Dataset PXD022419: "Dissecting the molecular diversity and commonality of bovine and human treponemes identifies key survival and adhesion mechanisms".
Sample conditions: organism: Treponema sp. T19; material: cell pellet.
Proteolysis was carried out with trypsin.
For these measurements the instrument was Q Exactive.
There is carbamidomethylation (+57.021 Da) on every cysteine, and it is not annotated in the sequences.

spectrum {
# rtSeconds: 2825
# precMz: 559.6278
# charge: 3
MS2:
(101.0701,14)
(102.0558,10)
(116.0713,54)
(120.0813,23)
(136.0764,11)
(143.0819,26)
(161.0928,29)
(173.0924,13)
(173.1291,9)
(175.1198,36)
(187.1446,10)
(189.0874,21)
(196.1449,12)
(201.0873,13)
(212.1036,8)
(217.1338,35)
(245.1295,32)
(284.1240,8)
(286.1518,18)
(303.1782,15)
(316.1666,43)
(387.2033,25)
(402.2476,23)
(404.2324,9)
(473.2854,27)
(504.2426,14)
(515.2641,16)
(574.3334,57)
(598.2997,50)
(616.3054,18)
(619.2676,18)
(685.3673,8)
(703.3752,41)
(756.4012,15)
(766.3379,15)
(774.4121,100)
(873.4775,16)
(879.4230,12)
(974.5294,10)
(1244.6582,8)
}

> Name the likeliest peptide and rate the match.
STPFAAQTVAETAVQR
Confidence: 0.99

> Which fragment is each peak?
175.1198 = y1, 303.1782 = y2, 402.2476 = y3, 473.2854 = y4, 574.3334 = y5, 703.3752 = y6, 774.4121 = y7, 873.4775 = y8, 974.5294 = y9, 1244.6582 = y12, 189.0874 = b2, 504.2426 = b5, 286.1518 = y2-NH3, 685.3673 = y6-H2O, 756.4012 = y7-H2O, 161.0928 = a2, 143.0819 = int. AA, 173.0924 = int. TA, 201.0873 = int. AE, 217.1338 = int. PF-CO, 245.1295 = int. PF, 316.1666 = int. PFA, 387.2033 = int. PFAA, 515.2641 = int. PFAAQ, 101.0701 = immonium Q, 102.0558 = immonium E, 120.0813 = immonium F